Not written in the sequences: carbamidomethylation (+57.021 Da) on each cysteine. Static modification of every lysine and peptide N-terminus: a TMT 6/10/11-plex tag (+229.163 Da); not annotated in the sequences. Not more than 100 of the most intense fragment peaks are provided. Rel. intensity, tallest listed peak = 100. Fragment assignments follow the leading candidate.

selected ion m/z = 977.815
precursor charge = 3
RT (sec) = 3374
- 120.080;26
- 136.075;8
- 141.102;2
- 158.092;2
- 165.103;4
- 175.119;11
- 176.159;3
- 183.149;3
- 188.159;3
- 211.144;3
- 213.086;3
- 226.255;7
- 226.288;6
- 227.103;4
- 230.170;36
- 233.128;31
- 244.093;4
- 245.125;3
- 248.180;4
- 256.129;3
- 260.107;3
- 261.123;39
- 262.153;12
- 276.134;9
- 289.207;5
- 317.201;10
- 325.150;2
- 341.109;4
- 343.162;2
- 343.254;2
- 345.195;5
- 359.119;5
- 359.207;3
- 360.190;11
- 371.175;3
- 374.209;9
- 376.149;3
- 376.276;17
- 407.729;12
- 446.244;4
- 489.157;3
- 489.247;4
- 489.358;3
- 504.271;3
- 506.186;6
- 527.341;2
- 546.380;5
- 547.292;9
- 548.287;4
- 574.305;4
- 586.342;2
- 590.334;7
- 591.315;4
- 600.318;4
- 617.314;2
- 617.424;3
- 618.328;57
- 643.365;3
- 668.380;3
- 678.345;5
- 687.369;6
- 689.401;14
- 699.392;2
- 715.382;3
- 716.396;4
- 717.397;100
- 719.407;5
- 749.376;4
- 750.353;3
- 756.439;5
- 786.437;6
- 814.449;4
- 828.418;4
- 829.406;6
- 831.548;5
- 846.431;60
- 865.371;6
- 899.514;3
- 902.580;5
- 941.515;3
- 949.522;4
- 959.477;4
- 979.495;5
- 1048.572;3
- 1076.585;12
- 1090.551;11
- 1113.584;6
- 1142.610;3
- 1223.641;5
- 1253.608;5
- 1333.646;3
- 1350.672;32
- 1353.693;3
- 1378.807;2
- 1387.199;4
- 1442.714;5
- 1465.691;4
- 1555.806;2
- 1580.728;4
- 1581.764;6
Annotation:
* 120.080 = imm. F
* 136.075 = imm. Y
* 158.092 = y1-17
* 175.119 = y1
* 213.086 = internal DP
* 230.170 = cleaved tag
* 233.128 = internal PY-28
* 244.093 = internal QD
* 245.125 = y2-17
* 256.129 = internal PAS
* 261.123 = internal PY
* 262.153 = y2
* 276.134 = internal FQ
* 317.201 = a1
* 343.162 = internal PASS
* 345.195 = b1
* 359.119 = internal QDD
* 360.190 = internal VPY
* 374.209 = internal PYL
* 376.149 = internal DPY
* 446.244 = b2
* 489.247 = y9^2
* 504.271 = y4
* 506.186 = internal FQDD
* 547.292 = b3
* 590.334 = a4
* 591.315 = y5
* 600.318 = b4-18
* 618.328 = b4
* 678.345 = y6
* 689.401 = a5
* 699.392 = b5-18
* 717.397 = b5
* 749.376 = y7
* 814.449 = b6
* 828.418 = y8-18
* 829.406 = y8-17
* 846.431 = y8
* 959.477 = y9-18
* 1076.585 = b8
* 1090.551 = y10
* 1223.641 = b9
* 1253.608 = y11
* 1333.646 = y12-17
* 1350.672 = y12
* 1465.691 = y13
* 1580.728 = y14
* 1581.764 = b12
Best hit: DTTAVPYVFQDDPYLMPASSLESR [0.99]
Theoretical neutral mass: 2930.4211 Da
Share of listed intensity explained: 74%
Backbone bonds with an ion: 21 of 23
Protein match: Small ribosomal subunit protein mS39 (PTCD3, Q96EY7)
Species: Homo sapiens
Observed mass: 2930.423 Da

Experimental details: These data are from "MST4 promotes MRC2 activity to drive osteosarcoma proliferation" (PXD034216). Organism(s): Homo sapiens. The study examines how the kinase MST4 drives osteosarcoma cell proliferation. SaOS-2 osteosarcoma cells overexpressing MST4 were compared with empty-vector control cells (three dish replicates each) by TMT-labelled quantitative proteomics, with follow-up PRM validation and siRNA knockdown of candidate proteins. The sample: strain: SaOS-2; material: osteosarcoma cells; tmt mix: MST4 overexpression and empty vector control, three replicates each. The protein sample was treated with trypsin for digestion. Peptides were fragmented with HCD and the spectra were recorded on Orbitrap Fusion.